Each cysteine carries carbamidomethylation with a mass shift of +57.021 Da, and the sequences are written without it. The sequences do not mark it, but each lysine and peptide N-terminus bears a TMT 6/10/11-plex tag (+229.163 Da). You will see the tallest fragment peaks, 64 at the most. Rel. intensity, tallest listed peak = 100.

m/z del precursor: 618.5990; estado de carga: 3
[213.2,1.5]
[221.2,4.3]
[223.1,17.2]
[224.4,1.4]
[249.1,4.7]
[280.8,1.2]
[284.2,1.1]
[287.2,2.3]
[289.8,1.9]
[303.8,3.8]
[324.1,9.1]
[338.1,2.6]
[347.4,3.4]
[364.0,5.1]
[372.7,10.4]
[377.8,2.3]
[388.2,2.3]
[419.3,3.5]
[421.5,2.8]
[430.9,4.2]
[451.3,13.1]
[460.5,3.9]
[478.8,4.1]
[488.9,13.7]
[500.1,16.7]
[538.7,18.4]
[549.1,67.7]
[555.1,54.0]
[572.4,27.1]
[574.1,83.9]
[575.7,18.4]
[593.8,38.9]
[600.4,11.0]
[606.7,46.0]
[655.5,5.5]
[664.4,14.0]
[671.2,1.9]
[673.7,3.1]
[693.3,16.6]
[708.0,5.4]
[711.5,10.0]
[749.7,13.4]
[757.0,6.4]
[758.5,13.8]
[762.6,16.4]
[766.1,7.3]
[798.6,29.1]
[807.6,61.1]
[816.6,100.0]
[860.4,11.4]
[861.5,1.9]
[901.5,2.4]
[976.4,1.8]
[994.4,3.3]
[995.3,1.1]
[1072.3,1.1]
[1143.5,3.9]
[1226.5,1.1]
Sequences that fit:
- AGM[Oxidation]TSS[Phospho]PDATTGQTFG, 80%
- AGM[Oxidation]TS[Phospho]SPDATTGQTFG, 5%
The fragments leave the site open.
From protein: Zinc finger protein 148 (ZNF148, Q9UQR1)
Position in protein: 779-794
Measured neutral mass: 1852.775 Da
Ion assignments for the leading candidate:
223.1 y2
324.1 y3
488.9 y10-18^2+
572.4 b9^2+
574.1 b10-98^2+
664.4 b11-18^2+
711.5 y7
757.0 b13-18^2+
762.6 b6-98
766.1 b13^2+
807.6 b14-18^2+
816.6 b14^2+
860.4 b6
861.5 b6 13C
994.4 y10
995.3 y10 13C
1143.5 b9

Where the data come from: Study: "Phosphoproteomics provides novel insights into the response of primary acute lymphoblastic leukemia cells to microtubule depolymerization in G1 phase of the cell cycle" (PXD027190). Sampled organism(s): Homo sapiens. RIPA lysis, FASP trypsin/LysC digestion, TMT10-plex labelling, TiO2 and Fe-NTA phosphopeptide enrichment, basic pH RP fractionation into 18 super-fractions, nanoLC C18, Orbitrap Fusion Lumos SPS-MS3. Recorded for this sample: strain: ALL-5 primary acute lymphoblastic leukemia cells; material: cells (G1 phase, elutriated); health: acute lymphoblastic leukemia; medium: Iscove's Modified Dulbecco's Medium with supplements; extract: phosphopeptide enriched (TiO2 and Fe-NTA). For digestion, trypsin was used. The instrument in this experiment was Orbitrap Fusion Lumos. Fragments were measured at unit resolution, so match them within 0.5 m/z.